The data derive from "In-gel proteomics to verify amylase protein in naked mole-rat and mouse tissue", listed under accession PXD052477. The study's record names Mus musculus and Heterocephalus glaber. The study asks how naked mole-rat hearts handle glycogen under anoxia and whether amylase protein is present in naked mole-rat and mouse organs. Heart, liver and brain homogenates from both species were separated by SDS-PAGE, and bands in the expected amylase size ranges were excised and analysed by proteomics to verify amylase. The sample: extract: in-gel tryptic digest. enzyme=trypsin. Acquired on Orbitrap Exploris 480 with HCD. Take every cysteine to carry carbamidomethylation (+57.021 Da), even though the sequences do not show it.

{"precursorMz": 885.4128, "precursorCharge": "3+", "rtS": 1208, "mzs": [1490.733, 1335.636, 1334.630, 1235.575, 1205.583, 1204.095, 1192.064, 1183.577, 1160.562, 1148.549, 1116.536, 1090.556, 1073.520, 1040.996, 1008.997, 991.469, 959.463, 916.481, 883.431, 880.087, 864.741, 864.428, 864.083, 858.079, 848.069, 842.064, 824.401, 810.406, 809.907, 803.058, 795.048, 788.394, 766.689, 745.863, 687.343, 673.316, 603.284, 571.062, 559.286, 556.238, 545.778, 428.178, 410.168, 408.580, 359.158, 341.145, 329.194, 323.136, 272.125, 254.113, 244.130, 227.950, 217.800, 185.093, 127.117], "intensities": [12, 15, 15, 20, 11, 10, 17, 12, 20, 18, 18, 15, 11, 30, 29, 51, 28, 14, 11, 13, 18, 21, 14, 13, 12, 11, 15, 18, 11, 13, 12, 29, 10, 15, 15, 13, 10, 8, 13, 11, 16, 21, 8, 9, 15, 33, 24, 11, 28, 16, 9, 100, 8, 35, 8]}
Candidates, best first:
* [+42.0106]-AASSSQVSEM[+15.9949]KGVEDSSKTQTEGPR (prob. 99%)
Modifications: acetylation on the N-terminus and oxidation on M10; Elemental formula: C105H176N32O46S; Theoretical neutral mass: 2653.2137 Da; Intensity explained: 66%; Cleavages seen: 16 of 24; Protein match: Proline-rich transmembrane protein 2 (Prrt2, E9PUL5); Observed mass: 2653.217 Da
Peak labels: 185.093: b2+ | 244.130: a3+ | 254.113: b3-H2O+ | 272.125: b3+ | 329.194: y3+ | 341.145: b4-H2O+ | 359.158: b4+ | 428.178: b5-H2O+ | 545.778: y10++ | 556.238: b6-H2O+ | 559.286: y5+ | 603.284: y11++ | 673.316: b7+ | 687.343: y6+ | 745.863: y14++ | 788.394: y7+ | 795.048: y22+++ | 809.907: y15++ | 810.406: y15++ isotope | 864.083: prec-CH4SO+++ | 883.431: y16++ | 916.481: y8+ | 959.463: y18-CH4SO++ | 991.469: y18++ | 1008.997: y19-CH4SO++ | 1040.996: y19++ | 1073.520: y10-NH3+ | 1090.556: y10+ | 1148.549: y21++ | 1192.064: y22++ | 1205.583: y11+ | 1235.575: y23++ | 1334.630: y12+ | 1335.636: y12+ isotope | 1490.733: y14+